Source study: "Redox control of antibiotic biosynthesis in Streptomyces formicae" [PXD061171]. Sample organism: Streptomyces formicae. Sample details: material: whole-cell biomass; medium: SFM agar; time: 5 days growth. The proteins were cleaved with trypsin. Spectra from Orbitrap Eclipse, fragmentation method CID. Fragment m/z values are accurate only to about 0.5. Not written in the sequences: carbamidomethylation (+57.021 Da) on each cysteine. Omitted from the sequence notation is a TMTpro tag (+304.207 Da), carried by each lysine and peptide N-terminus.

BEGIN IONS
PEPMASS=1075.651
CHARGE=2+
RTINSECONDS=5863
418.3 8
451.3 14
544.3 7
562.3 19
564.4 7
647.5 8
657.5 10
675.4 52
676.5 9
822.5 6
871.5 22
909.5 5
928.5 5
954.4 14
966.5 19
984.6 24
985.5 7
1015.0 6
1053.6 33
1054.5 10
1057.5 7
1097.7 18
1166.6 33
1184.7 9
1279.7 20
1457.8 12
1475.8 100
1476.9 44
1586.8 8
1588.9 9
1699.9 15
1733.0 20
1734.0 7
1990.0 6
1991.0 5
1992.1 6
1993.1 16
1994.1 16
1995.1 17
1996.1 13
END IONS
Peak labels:
451.3: y1+
564.4: y2+
822.5: y4+
909.5: y5+
966.5: y6+
1053.6: y7+
1166.6: y8+
1279.7: y9+
1475.8: y11+
1588.9: y12+
1733.0: y14+
418.3: b1+
562.3: b3+
675.4: b4+
871.5: b6+
984.6: b7+
1097.7: b8+
1184.7: b9+
1457.8: b12+
1586.8: b13+
1699.9: b14+
544.3: b3-H2O+
657.5: b4-H2O+
647.5: a4+
676.5: b4+ 13C
985.5: b7+ 13C
1054.5: y7+ 13C
1476.9: y11+ 13C
1734.0: y14+ 13C
Call: LGSLPVILSGSEELK, probability 0.99
Formula: C85[13C]14H170N18[15N]4O29; Calculated monoisotopic mass: 2149.2855 Da